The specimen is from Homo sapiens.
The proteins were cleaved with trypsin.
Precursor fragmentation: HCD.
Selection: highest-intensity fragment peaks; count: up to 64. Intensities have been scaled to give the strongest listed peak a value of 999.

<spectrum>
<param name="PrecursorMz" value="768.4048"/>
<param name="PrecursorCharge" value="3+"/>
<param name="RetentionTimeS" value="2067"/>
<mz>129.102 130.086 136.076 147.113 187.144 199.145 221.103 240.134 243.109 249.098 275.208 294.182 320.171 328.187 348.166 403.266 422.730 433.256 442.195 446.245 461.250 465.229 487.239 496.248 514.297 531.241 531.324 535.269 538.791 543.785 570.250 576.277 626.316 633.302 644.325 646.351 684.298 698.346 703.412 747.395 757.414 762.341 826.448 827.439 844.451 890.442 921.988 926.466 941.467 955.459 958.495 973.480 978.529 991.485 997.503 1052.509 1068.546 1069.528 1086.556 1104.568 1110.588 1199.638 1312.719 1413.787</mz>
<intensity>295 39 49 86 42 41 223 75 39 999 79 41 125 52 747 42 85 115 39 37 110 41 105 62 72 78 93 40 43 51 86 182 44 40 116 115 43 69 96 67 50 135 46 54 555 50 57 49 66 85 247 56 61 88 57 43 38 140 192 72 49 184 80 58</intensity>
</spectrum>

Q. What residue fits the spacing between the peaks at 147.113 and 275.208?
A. Observed 128.095, residue mass 128.095, matched to lysine (K).

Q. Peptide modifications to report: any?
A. Yes, namely cyclisation to pyroglutamate on the N-terminus.

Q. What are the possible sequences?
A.
1. (-17.03)-QHVIDGEKTIIQNPTDQQKK (99%)

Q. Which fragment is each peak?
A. 129.102 y1-18; 130.086 y1-17; 147.113 y1; 221.103 a2; 243.109 internal-QN; 249.098 b2; 275.208 y2; 320.171 a3; 328.187 internal-VID; 348.166 b3; 403.266 y3; 422.730 y7^2; 433.256 a4; 442.195 internal-PTDQ; 461.250 b4; 487.239 b9-18^2; 496.248 b9^2; 514.297 y4-17; 531.324 y4; 535.269 y9-17^2; 543.785 y9^2; 570.250 internal-PTDQQ; 576.277 b5; 633.302 b6; 646.351 y5; 698.346 internal-PTDQQK; 747.395 y6; 762.341 b7; 826.448 y7-18; 844.451 y7; 890.442 b8; 921.988 y16^2; 941.467 y8-17; 958.495 y8; 973.480 b9-18; 978.529 y17^2; 991.485 b9; 1068.546 y9-18; 1069.528 y9-17; 1086.556 y9; 1104.568 b10; 1199.638 y10; 1312.719 y11

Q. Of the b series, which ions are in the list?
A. b2, b3, b4, b5, b6, b7, b8, b9 and b10.

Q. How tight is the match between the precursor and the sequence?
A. The calculated value is m/z 768.4045, and the resulting error is +0.4 ppm.

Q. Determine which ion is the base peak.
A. m/z 249.098 corresponds to b2, i.e. the first 2 residues (QH), charge 1+.

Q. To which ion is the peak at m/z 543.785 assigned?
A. The identity of the m/z 543.785 peak is y9^2: the last 9 residues (QNPTDQQKK), charge 2+.